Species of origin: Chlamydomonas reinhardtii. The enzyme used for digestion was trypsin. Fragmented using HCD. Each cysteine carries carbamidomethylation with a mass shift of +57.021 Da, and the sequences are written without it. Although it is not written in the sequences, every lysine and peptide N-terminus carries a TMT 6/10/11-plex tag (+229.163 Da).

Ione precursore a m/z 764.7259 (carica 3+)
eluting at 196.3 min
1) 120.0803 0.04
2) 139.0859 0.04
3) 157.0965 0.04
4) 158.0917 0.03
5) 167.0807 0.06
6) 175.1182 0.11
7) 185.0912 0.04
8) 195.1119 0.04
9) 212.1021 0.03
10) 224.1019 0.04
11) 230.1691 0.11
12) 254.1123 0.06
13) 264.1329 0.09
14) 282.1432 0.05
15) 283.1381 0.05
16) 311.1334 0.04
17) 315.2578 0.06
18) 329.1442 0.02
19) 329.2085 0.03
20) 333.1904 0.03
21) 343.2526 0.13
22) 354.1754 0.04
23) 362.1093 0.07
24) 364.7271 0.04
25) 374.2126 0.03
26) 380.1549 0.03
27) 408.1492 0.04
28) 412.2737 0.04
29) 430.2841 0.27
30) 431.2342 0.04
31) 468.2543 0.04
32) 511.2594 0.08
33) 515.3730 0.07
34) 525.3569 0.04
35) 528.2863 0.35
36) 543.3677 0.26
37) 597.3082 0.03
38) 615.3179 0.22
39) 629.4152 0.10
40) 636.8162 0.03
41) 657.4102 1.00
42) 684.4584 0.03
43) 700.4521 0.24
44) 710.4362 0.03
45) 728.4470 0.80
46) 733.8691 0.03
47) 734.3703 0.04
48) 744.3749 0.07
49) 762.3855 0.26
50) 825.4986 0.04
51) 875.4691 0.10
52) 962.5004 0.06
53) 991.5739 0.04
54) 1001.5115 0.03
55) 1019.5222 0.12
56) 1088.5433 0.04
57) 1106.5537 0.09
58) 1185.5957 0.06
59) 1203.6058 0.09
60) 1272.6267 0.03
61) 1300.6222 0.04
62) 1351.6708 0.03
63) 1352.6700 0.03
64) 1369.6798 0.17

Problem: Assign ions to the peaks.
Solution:
| m/z | ion |
|---|---|
| 120.0803 | immonium F |
| 157.0965 | internal-PS-CO |
| 158.0917 | y1-NH3 |
| 167.0807 | internal-PS-H2O |
| 175.1182 | y1 |
| 185.0912 | internal-PS |
| 195.1119 | internal-PP |
| 212.1021 | internal-PGG |
| 230.1691 | intact tag |
| 283.1381 | internal-NAP |
| 315.2578 | a1 |
| 329.1442 | internal-PSGS |
| 343.2526 | b1 |
| 354.1754 | internal-PGGAA |
| 362.1093 | internal-PPS(ph) |
| 374.2126 | y4 |
| 412.2737 | b2-H2O |
| 430.2841 | b2 |
| 431.2342 | y5 |
| 511.2594 | y6-NH3 |
| 515.3730 | a3 |
| 525.3569 | b3-H2O |
| 528.2863 | y6 |
| 543.3677 | b3 |
| 597.3082 | y7-H2O |
| 615.3179 | y7 |
| 629.4152 | a4 |
| 636.8162 | y14-H3PO4(2+) |
| 657.4102 | b4 |
| 700.4521 | a5 |
| 710.4362 | b5-H2O |
| 728.4470 | b5 |
| 733.8691 | y16-H3PO4(2+) |
| 734.3703 | y16-H3PO4(2+) isotope |
| 744.3749 | y8-H2O |
| 762.3855 | y8 |
| 825.4986 | b6 |
| 875.4691 | y9 |
| 962.5004 | y10 |
| 991.5739 | b8-H3PO4 |
| 1001.5115 | y11-H2O |
| 1019.5222 | y11 |
| 1088.5433 | y12-H2O |
| 1106.5537 | y12 |
| 1185.5957 | y13-H2O |
| 1203.6058 | y13 |
| 1272.6267 | y14-H3PO4 |
| 1369.6798 | y15-H3PO4 |

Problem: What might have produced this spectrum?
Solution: LSINAPPS(ph)PSGSLFSPGGAAR, probability 99%